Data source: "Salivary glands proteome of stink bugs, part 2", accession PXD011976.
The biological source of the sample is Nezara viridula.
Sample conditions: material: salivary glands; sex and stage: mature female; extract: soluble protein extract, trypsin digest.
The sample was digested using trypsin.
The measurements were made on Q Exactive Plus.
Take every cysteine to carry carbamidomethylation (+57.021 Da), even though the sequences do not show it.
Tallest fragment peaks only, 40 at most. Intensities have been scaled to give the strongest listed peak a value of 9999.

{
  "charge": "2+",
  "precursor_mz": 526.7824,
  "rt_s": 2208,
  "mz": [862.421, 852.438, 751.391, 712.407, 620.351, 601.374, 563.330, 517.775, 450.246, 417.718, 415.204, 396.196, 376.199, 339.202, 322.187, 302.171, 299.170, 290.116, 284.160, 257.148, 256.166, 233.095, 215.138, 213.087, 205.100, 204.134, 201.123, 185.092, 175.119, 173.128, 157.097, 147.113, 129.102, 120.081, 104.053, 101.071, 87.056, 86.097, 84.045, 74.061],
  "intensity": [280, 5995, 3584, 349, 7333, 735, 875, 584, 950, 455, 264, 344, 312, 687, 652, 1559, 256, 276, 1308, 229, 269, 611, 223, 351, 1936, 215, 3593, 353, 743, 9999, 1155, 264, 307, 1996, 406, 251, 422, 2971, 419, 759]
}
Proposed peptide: SLTMGLQFR
Probability: 0.99
PTMs: none; Formula: C46H77N13O13S; Calculated mass: 1051.5485 Da; Error: +1.7 ppm; Share of listed intensity explained: 89%; Backbone bonds with an ion: 7 of 8; Protein: Neuropeptide (NEZAVI_LOCUS15863, A0A9P0HVU8); Residues: 217-225; Organism: Nezara viridula; Neutral mass: 1051.550 Da
Assigned peaks: y1 = 175.119, y2 = 322.187, y3 = 450.246, y4 = 563.330, y5 = 620.351, y6 = 751.391, y6^2+ = 376.199, y7 = 852.438, b2 = 201.123, b3 = 302.171, y7-H2O^2+ = 417.718, b3-H2O = 284.160, b4-H2O = 415.204, a2 = 173.128, parent-H2O^2+ = 517.775, int(TM-CO) = 205.100, int(LT) = 215.138, int(TM) = 233.095, int(TMG) = 290.116, int(GLQ) = 299.170, immonium T = 74.061, immonium Q-NH3 = 84.045, immonium L/I = 86.097, immonium Q = 101.071, immonium M = 104.053, immonium F = 120.081